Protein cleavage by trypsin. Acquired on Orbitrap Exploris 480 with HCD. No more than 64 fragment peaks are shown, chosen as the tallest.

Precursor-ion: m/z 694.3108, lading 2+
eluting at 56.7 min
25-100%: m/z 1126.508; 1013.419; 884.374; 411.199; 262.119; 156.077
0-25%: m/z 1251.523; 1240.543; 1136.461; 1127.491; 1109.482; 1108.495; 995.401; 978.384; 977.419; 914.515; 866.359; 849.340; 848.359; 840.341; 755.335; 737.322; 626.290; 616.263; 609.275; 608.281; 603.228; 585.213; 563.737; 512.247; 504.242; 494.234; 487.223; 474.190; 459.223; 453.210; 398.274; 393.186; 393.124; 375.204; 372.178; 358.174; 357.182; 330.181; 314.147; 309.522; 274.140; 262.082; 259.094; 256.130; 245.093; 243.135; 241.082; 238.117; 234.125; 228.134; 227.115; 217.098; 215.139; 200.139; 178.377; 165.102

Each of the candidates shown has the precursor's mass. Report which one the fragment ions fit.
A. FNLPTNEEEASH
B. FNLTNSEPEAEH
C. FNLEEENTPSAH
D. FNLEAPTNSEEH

C
Matched fragment ions of the b and y series: 7 for A, 6 for B, 15 for C and 8 for D.

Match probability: 0.99
Interpreted peaks: y1 = 156.077 | NL-CO internal = 200.139 | LE-CO internal = 215.139 | y2 = 227.115 | NL internal = 228.134 | a2 = 234.125 | PSA-H2O internal = 238.117 | EE-H2O internal = 241.082 | LE internal = 243.135 | b2-NH3 = 245.093 | PSA internal = 256.130 | EE internal = 259.094 | b2 = 262.119 | y3 = 314.147 | b3-NH3 = 358.174 | LEE internal = 372.178 | b3 = 375.204 | y4-H2O = 393.186 | y4 = 411.199 | b4-NH3 = 487.223 | y5-H2O = 494.234 | b4 = 504.242 | y5 = 512.247 | y6-H2O = 608.281 | b5-NH3 = 616.263 | y6 = 626.290 | y7-H2O = 737.322 | y7 = 755.335 | y8-H2O = 866.359 | y8 = 884.374 | b8 = 977.419 | y9-H2O = 995.401 | y9 = 1013.419 | y10-H2O = 1108.495 | y10-NH3 = 1109.482 | y10 = 1126.508 | y11 = 1240.543